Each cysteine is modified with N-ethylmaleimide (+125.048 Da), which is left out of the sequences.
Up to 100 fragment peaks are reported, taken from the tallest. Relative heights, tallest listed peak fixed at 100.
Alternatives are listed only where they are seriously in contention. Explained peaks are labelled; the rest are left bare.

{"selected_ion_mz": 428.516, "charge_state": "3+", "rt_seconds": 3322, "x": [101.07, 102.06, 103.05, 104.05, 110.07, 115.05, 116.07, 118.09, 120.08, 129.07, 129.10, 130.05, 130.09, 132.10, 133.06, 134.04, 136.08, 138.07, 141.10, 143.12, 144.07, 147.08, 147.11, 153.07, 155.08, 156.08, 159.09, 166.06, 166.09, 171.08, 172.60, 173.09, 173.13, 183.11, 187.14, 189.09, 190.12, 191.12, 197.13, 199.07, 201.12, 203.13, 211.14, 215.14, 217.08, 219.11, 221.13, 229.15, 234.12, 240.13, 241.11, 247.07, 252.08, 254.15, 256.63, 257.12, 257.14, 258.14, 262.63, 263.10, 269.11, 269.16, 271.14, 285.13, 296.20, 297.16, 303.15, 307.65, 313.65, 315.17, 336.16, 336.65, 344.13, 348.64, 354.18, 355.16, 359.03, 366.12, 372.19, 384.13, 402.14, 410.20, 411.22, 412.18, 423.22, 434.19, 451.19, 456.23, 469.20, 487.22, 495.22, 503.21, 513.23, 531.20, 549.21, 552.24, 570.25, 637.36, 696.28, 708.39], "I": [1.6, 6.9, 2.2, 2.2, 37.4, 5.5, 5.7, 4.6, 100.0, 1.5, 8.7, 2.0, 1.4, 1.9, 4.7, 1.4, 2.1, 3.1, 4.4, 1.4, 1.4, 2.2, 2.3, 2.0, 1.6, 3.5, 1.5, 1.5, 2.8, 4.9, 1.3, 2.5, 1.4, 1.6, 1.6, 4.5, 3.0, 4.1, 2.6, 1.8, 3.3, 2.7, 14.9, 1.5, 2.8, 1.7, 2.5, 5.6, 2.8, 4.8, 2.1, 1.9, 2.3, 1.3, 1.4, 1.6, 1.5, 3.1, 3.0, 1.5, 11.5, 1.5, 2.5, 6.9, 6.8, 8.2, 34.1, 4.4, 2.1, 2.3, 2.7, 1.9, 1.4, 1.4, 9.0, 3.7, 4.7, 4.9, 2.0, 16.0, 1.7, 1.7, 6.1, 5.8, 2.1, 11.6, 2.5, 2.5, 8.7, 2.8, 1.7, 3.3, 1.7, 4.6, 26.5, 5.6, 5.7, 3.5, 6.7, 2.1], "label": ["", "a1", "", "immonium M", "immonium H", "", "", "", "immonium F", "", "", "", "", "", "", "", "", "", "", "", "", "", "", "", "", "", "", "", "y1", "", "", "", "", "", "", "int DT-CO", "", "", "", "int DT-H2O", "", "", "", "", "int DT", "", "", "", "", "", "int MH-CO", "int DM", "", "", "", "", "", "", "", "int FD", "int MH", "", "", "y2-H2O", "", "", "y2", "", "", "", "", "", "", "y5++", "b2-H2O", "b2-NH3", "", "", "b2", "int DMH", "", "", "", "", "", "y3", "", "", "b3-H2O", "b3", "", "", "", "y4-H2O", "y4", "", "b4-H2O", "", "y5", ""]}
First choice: EK[GG]DTFDMHF
Certainty: confident, 99%
Modified residues: a diglycine remnant of ubiquitin on K2 | Chemical formula: C56H78N14O19S | Theoretical neutral mass: 1282.5288 Da | Matched intensity: 58% | Bonds covered: 7 of 8 | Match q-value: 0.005 | Protein: Peptide transporter family 1 (pept-1, Q21219) | Location: 827-835 | Organism: Caenorhabditis elegans

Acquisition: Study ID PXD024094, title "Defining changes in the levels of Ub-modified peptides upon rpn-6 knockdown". organism=Caenorhabditis elegans. Sample details: material: whole worms; genotype: wild type; time: day 5 of adulthood; extract: diGly (K-ε-GG) peptide enrichment; treatment: vector RNAi (control). Digestion of the proteins employed trypsin. Mass spectrometer: Q Exactive HF. Fragmentation method: HCD.